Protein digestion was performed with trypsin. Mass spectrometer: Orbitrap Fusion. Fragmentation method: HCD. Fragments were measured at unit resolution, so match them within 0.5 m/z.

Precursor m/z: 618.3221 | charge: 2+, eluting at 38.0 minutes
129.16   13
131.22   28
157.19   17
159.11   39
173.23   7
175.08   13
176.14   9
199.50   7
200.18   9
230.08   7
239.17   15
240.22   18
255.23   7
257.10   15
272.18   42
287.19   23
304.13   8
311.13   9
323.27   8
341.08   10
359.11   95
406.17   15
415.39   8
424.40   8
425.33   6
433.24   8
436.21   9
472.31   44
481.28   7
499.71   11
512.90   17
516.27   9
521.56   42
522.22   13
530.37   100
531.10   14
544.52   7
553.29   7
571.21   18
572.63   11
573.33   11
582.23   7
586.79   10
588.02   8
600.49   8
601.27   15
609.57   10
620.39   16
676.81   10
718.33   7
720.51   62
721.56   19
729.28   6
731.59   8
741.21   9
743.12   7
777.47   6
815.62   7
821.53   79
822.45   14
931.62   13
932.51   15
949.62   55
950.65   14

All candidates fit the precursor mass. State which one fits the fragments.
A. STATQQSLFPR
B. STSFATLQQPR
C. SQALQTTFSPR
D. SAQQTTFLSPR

D, namely SAQQTTFLSPR. Matched b and y ions stand at 2 for A, 2 for B, 6 for C and 11 for D.

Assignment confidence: 0.99
Annotation:
530.37: y9-H2O^2
359.11: y3
821.53: y7
720.51: y6
949.62: y8
472.31: y4
272.18: y2
159.11: b2
131.22: a2
287.19: b3
721.56: y6 M+1
157.19: y1-H2O
932.51: y8-NH3
822.45: y7 M+1
950.65: y8 M+1
175.08: y1
609.57: prec-H2O^2
516.27: b5
415.39: b4
255.23: y2-NH3